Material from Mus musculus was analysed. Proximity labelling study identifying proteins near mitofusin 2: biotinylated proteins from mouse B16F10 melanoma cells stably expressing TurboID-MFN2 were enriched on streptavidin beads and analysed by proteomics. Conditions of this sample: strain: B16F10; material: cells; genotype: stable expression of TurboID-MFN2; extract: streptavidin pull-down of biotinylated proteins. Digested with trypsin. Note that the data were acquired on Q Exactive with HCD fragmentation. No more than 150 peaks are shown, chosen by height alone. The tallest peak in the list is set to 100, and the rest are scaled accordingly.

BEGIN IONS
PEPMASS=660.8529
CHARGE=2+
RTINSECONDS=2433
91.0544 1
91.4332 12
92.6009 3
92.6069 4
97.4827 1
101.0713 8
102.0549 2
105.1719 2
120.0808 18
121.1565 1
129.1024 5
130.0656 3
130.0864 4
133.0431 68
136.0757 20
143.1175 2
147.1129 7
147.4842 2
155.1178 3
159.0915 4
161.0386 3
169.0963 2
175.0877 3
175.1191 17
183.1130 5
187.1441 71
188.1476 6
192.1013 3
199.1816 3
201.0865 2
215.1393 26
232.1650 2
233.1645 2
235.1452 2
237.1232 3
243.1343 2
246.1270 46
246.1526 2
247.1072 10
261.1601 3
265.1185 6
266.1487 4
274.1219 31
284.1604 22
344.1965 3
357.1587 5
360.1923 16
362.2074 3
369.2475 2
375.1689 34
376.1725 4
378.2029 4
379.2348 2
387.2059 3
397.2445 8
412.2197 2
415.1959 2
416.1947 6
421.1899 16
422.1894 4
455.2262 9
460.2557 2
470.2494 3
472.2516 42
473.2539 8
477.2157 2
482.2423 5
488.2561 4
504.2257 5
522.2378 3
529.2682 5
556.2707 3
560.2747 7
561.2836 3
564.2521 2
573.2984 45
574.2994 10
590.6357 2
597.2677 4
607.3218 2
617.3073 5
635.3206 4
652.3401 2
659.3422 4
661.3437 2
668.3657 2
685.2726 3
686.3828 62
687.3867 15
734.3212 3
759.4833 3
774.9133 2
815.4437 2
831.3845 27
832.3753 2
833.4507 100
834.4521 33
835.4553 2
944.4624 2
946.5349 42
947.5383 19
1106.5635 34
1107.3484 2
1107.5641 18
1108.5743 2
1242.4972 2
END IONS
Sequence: TLC[Carbamidomethyl]LFLTPAER
Probability correct: 99%
Lower-ranked matches: none
Molecular formula: C59H97N15O17S; Calculated mass: 1319.6908 Da; Error: +0.4 ppm; Share of listed intensity explained: 74%; Backbone bonds with an ion: 7 of 10; Species: Mus musculus
Ion assignments:
102.0549  imm. E
120.0808  imm. F
133.0431  imm. C(cam)
169.0963  internal-PA
175.1191  y1
187.1441  a2
188.1476  a2 isotope
201.0865  internal-AE
215.1393  b2
233.1645  internal-LF-CO
246.1270  internal-LC[Carbamidomethyl]-CO
261.1601  internal-LF
274.1219  internal-LC[Carbamidomethyl]
344.1965  internal-FLT-H2O
357.1587  b3-H2O
362.2074  internal-FLT
375.1689  b3
376.1725  b3 isotope
387.2059  internal-LC[Carbamidomethyl]L
421.1899  internal-C[Carbamidomethyl]LF
422.1894  internal-C[Carbamidomethyl]LF isotope
455.2262  y4-NH3
460.2557  a4
472.2516  y4
473.2539  y4 isotope
488.2561  b4
556.2707  y5-NH3
573.2984  y5
574.2994  y5 isotope
617.3073  b5-H2O
635.3206  b5
652.3401  prec-NH3^2
668.3657  y6-H2O
686.3828  y6
687.3867  y6 isotope
815.4437  y7-H2O
833.4507  y7
834.4521  y7 isotope
835.4553  y7 2nd isotope
946.5349  y8
947.5383  y8 isotope
1106.5635  y9
1107.5641  y9 isotope
1108.5743  y9 2nd isotope